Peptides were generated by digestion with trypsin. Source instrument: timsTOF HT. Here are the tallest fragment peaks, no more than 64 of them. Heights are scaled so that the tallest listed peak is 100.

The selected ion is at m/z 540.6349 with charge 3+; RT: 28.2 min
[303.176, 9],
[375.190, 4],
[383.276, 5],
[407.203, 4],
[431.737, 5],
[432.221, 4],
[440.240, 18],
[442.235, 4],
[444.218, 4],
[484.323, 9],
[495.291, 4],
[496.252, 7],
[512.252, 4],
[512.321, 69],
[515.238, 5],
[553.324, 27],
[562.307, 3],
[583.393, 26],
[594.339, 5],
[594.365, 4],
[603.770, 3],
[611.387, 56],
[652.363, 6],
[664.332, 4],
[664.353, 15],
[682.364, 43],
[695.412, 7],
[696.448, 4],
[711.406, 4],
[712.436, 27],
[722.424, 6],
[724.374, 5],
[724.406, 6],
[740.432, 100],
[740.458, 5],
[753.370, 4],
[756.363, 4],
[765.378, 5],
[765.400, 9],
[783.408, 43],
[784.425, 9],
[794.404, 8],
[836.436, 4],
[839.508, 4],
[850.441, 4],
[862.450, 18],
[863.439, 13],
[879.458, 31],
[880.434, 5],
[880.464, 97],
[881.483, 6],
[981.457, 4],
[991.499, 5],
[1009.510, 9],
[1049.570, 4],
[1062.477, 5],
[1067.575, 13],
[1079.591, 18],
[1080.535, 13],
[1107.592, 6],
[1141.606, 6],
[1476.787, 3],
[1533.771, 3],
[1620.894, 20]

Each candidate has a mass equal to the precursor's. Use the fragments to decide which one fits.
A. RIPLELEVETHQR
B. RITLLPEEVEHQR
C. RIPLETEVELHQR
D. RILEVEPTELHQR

RILEVEPTELHQR, choice D. A count of matched b and y ions gives 3 for A, 4 for B, 5 for C and 12 for D.

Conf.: confident
Peaks accounted for: y2 303.176; b3 383.276; y7-H2O++ 431.737; y7-NH3++ 432.221; y3 440.240; a4 484.323; b4-NH3 495.291; y8-H2O++ 496.252; b4 512.321; y4 553.324; a5 583.393; b5-NH3 594.365; b5 611.387; y5-H2O 664.353; y5 682.364; a6 712.436; b6-H2O 722.424; b6 740.432; y6-H2O 765.400; y6 783.408; y7-H2O 862.450; y7-NH3 863.439; y7 880.464; y8-H2O 991.499; y8 1009.510; b9-H2O 1049.570; b9 1067.575